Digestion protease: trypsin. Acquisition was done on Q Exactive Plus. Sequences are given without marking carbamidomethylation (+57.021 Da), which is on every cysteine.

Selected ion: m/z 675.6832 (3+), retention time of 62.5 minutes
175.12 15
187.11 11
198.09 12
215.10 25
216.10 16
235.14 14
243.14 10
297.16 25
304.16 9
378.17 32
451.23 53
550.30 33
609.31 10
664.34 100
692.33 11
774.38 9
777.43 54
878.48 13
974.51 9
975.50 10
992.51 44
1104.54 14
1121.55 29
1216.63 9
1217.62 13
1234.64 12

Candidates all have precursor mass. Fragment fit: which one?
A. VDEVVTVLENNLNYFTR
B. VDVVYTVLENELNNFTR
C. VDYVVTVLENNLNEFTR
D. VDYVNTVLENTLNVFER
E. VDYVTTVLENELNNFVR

D: VDYVNTVLENTLNVFER.

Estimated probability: 99%
Fragment matches:
y(1) 175.12
a(2) 187.11
int(NT-H2O) 198.09
b(2) 215.10
int(NT) 216.10
int(LE) 243.14
y(2) 304.16
b(3) 378.17
y(3) 451.23
y(4) 550.30
y(10)-NH3++ 609.31
y(5) 664.34
b(6) 692.33
b(7)-NH3 774.38
y(6) 777.43
y(7) 878.48
y(8)-H2O 974.51
y(8)-NH3 975.50
y(8) 992.51
y(9)-NH3 1104.54
y(9) 1121.55
y(10)-H2O 1216.63
y(10)-NH3 1217.62
y(10) 1234.64